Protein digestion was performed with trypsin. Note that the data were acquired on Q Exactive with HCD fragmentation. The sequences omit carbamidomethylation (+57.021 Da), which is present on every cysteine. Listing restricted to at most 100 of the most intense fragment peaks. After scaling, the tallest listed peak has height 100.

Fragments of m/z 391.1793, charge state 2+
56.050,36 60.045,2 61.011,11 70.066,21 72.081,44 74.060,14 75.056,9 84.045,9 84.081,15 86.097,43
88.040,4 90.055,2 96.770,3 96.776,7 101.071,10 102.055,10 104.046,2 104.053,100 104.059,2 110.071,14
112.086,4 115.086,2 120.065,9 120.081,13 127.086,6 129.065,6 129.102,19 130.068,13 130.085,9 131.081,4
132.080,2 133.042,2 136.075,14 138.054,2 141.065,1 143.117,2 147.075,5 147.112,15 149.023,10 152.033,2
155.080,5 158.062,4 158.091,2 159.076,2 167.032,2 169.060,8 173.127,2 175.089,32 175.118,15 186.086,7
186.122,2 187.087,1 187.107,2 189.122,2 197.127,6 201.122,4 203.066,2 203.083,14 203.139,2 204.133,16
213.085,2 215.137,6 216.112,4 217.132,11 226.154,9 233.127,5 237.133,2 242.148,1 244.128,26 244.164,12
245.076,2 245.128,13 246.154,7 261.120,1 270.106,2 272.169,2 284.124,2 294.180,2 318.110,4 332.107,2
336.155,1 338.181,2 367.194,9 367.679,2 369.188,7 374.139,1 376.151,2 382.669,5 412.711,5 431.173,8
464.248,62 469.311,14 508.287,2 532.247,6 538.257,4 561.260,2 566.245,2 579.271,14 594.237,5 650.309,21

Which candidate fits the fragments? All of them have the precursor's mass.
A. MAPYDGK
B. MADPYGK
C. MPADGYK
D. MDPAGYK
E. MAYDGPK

MADPYGK, labeled B.

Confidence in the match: 99%
Peak identities: imm P at 70.066, imm K-NH3 at 84.081, imm D at 88.040, imm M at 104.053, y1-H2O at 129.102, y1-NH3 at 130.085, imm Y at 136.075, y1 at 147.112, a2 at 175.089, y2-H2O at 186.122, y2-NH3 at 187.107, b2 at 203.083, y2 at 204.133, int(ADP) at 284.124, b3 at 318.110, y3 at 367.194, int(DPY) at 376.151, parent-NH3++ at 382.669, y4 at 464.248, y5-H2O at 561.260, y5 at 579.271, y6 at 650.309